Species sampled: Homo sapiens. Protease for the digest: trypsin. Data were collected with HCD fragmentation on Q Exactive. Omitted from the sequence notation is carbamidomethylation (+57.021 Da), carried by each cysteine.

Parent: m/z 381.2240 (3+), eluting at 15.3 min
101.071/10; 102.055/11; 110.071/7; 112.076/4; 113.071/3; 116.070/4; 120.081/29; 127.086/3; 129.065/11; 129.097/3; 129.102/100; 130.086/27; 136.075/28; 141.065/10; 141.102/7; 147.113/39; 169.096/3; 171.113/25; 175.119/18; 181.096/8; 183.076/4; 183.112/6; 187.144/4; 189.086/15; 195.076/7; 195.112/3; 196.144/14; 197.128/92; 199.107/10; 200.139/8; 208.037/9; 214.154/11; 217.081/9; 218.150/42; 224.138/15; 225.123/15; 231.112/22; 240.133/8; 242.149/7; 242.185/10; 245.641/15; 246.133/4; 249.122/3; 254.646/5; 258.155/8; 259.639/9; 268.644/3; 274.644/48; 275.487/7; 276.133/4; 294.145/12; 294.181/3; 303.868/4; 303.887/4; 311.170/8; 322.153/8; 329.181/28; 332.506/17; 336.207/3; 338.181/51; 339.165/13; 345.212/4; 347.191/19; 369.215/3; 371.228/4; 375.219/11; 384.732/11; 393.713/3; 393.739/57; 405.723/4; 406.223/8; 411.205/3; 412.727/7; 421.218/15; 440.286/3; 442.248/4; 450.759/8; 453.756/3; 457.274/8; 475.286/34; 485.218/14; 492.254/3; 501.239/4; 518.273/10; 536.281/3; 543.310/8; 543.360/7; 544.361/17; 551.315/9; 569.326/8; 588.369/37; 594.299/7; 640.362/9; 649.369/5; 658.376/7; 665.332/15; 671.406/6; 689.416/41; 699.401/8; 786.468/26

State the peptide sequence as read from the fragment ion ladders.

For precursor m/z 381.2240 and charge 3+: neutral mass 1140.650 Da.

The y series is read from the C-terminus and starts from water plus a proton (19.018):
y1 147.113: +128.095 = K
y2 218.150: +71.037 = A
y3 347.191: +129.041 = E
y4 475.286: +128.095 = K
y5 588.369: +113.083 = L/I
y6 689.416: +101.047 = T
y7 786.468: +97.052 = P
End of the y ladder to MH+: 355.19 = a stretch of undetermined residues

So far the sequence reads (355.19 Da)PTLKEAK, with masses in place of the unread parts. L stands for leucine or isoleucine, which have the same mass.

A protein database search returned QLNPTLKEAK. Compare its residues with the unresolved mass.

QLN accounts for the 355.19 gap (calc. 355.186).
Calculated mass 1140.650 Da; observed 1140.650 Da.

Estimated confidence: near certain, 99%
Ions assigned:
| m/z | ion |
|---|---|
| 147.11 | y1 |
| 218.15 | y2 |
| 347.19 | y3 |
| 475.29 | y4 |
| 588.37 | y5 |
| 689.42 | y6 |
| 345.21 | y6^2 |
| 786.47 | y7 |
| 393.74 | y7^2 |
| 450.76 | y8^2 |
| 242.15 | b2 |
| 129.10 | y1-H2O |
| 130.09 | y1-NH3 |
| 200.14 | y2-H2O |
| 329.18 | y3-H2O |
| 457.27 | y4-H2O |
| 671.41 | y6-H2O |
| 336.21 | y6-H2O^2 |
| 384.73 | y7-H2O^2 |
| 442.25 | y8-NH3^2 |
| 224.14 | b2-H2O |
| 225.12 | b2-NH3 |
| 338.18 | b3-H2O |
| 339.17 | b3-NH3 |
| 536.28 | b5-H2O |
| 649.37 | b6-H2O |
| 453.76 | b8-H2O^2 |
| 101.07 | a1 |
| 214.15 | a2 |
| 375.22 | parent-H2O^3 |
| 371.23 | internal LKE |
| 440.29 | internal PTLK |
| 569.33 | internal PTLKE |
| 640.36 | internal PTLKEA |
| 102.06 | Imm-E |